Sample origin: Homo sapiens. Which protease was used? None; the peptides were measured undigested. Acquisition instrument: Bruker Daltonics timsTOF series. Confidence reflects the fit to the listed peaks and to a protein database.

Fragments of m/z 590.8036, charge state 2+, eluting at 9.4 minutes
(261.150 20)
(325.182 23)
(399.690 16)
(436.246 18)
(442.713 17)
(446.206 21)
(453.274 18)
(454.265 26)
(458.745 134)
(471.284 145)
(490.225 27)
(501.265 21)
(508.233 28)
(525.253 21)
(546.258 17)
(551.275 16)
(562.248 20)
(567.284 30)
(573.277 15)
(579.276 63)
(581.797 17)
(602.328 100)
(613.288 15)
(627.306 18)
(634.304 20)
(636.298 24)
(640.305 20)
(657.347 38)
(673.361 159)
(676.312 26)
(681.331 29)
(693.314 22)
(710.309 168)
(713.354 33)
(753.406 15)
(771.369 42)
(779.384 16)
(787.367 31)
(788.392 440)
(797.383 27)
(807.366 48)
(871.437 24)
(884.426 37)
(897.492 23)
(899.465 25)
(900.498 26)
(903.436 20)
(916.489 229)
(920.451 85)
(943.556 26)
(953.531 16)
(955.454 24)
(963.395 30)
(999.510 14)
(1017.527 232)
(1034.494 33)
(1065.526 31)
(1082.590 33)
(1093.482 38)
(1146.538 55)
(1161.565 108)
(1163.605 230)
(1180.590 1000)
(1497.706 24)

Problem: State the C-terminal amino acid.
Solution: The residue is lysine (K).

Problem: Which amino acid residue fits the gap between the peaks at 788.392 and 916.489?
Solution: The residue mass of lysine (K) is 128.095, which matches the gap of 128.097.

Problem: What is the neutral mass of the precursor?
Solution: The value is 1179.593 Da, the product of (m/z − 1.00728) and 2.

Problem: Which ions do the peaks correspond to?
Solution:
y2: 261.15
y4: 471.28
y5: 602.33
y6: 673.36
y7: 788.39
y8: 916.49
y8^2: 458.75
y9: 1017.53
b4: 508.23
b5: 579.28
b6: 710.31
b7: 807.37
b8: 920.45
b9: 1034.49
y4-18: 453.27
y4-17: 454.27
y7-17: 771.37
y8-17: 899.47
y9-18: 999.51
b4-18: 490.23
b5-17: 562.25
b8-17: 903.44
a5: 551.28
parent-18^2: 581.80
parent: 1180.59
internal-PIN: 325.18
internal-KDAM: 446.21

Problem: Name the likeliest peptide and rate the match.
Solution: YTKDAMPINK
Estimated confidence: 0.99

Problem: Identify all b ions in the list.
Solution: b4, b5, b6, b7, b8 and b9.

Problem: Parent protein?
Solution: ATP-dependent zinc metalloprotease YME1L1 (YME1L1, Q96TA2), residues 609 to 618.

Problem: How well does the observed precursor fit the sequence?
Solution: Against the calculated m/z of 590.8052, the error is -2.7 ppm.

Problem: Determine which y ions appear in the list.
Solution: y2, y4, y5, y6, y7, y8 and y9.